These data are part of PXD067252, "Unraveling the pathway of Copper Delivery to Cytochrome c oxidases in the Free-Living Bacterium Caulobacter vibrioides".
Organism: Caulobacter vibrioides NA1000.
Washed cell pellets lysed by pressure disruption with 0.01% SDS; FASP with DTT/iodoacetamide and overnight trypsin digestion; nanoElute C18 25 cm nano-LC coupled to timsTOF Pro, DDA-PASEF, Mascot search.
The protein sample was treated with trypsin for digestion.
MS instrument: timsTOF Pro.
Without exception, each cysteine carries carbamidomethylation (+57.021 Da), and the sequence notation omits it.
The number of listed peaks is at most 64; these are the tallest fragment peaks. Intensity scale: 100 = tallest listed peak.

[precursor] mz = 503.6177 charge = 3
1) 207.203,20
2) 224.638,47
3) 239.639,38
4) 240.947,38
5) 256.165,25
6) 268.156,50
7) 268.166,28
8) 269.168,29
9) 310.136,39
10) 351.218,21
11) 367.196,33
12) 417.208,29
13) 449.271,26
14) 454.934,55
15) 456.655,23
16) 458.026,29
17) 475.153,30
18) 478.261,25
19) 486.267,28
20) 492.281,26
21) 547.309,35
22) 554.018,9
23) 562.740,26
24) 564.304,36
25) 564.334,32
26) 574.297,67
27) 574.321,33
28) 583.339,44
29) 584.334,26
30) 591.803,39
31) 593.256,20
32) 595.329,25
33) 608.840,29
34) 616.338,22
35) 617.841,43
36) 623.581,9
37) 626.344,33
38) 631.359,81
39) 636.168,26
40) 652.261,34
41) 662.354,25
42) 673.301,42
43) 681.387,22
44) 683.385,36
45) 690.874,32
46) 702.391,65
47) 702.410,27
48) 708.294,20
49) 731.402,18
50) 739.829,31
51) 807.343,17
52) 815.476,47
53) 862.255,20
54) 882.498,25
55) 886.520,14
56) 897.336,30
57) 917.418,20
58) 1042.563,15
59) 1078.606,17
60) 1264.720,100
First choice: FPVAAHALAYLAHK
Assignment confidence: 99%
Other candidates: none
Formula: C73H109N19O16; Theoretical neutral mass: 1507.8300 Da; Bond coverage: 8 of 13; From protein: Rrf2 family protein (CCNA_00131, A0A0H3C5A0); Location: 7-20; Taxon: Caulobacter vibrioides; Measured neutral mass: 1507.831 Da; Residues whose order the peaks leave open: Y10-K14
Ion assignments: 1264.720: y12; 631.359: y5; 702.391: y6; 815.476: y7; 583.339: y11²⁺; 268.166: internal PVA; 486.267: b5; 256.165: internal ALA; 681.387: y13²⁺; 886.520: y8